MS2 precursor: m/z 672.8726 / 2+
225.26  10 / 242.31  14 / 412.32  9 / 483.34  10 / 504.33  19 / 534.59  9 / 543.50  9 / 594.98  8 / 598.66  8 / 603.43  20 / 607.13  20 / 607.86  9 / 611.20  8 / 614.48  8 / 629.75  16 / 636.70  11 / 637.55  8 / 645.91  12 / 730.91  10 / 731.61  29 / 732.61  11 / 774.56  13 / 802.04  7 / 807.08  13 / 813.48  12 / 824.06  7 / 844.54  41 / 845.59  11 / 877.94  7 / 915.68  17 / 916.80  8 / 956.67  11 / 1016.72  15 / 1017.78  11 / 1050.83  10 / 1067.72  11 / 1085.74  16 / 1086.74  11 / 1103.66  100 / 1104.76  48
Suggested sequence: LQSTALQVDELK - very high, 99%
Modified residues: none | Error: +0.7 ppm | Cleavages seen: 9 of 11 | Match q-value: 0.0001 | Protein match: Dynein axonemal heavy chain 17 (DNAH17, A0A8V1ALF6) | Position in protein: 3042-3053 | Organism: Gallus gallus | Order not shown by the fragments: L1-Q2, L11-K12
Matched peaks: b2-NH3 225.26; b2 242.31; b4-H2O 412.32; b5-H2O 483.34; y4 504.33; y5 603.43; b6 614.48; y6 731.61; y6 iso1 732.61; y7 844.54; y7 iso1 845.59; y8 915.68; y8 iso1 916.80; b9 956.67; y9 1016.72; y9 iso1 1017.78; b10-H2O 1067.72; b10 1085.74; y10 1103.66; y10 iso1 1104.76

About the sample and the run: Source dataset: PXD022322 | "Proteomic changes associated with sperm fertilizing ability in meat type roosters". Sample source (organism): Gallus gallus. Sample details: material: spermatozoa. Digestion of the proteins employed trypsin. Acquisition instrument: LTQ Orbitrap Velos. Fragment m/z values are accurate only to about 0.5.